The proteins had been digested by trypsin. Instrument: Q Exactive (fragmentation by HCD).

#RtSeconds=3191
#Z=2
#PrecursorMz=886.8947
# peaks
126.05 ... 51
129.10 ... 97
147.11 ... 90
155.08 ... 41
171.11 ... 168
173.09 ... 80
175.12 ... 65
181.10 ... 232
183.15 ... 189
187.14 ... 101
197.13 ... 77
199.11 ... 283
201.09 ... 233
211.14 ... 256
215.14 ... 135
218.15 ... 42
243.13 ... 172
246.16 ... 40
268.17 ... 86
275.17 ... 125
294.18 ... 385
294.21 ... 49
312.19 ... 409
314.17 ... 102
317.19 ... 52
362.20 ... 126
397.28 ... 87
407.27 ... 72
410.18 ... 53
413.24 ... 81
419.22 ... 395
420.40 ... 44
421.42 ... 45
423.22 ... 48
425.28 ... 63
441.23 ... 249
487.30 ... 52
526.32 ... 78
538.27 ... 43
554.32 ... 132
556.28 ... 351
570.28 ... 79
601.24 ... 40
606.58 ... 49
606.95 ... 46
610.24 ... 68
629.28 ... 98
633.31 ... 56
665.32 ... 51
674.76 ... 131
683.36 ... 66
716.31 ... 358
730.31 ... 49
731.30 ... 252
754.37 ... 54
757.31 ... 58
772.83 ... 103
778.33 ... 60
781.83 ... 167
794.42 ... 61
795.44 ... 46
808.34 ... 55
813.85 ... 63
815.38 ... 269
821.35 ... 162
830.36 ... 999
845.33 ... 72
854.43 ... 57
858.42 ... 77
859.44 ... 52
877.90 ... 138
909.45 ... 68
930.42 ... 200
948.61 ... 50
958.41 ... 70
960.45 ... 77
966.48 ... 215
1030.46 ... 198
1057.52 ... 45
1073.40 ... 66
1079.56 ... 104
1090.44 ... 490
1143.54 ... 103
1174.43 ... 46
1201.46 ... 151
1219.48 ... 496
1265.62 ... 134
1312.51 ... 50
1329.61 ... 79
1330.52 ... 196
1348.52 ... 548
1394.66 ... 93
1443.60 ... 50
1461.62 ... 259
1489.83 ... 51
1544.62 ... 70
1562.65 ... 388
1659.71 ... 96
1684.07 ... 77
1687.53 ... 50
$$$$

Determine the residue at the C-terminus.
Lysine (K)

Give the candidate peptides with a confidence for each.
IPTLEEC[Carbamidomethyl]DVC[Carbamidomethyl]HGSGAK, fairly confident, 90%

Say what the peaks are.
y1-H2O: 129.10
y1: 147.11
PT-CO internal: 171.11
PT-H2O internal: 181.10
a2: 183.15
TL-CO internal: 187.14
TL-H2O internal: 197.13
PT internal: 199.11
b2: 211.14
TL internal: 215.14
y2: 218.15
LE internal: 243.13
y3: 275.17
b3-H2O: 294.18
b3: 312.19
y4: 362.20
a4: 397.28
b4-H2O: 407.27
y5: 419.22
b4: 425.28
PTLE internal: 441.23
a5: 526.32
y6-H2O: 538.27
b5: 554.32
y6: 556.28
PTLEE internal: 570.28
y11-H2O 2+: 601.24
y11 2+: 610.24
y12 2+: 674.76
b6: 683.36
y7: 716.31
y13 2+: 731.30
y14-H2O 2+: 772.83
b14 2+: 778.33
y14 2+: 781.83
b15 2+: 813.85
y8: 815.38
y15-H2O 2+: 821.35
y15 2+: 830.36
prec-H2O 2+: 877.90
y9: 930.42
b8: 958.41
y10: 1090.44
y11-H2O: 1201.46
y11: 1219.48
y12-H2O: 1330.52
y12: 1348.52
y13-H2O: 1443.60
y13: 1461.62
y14: 1562.65
y15: 1659.71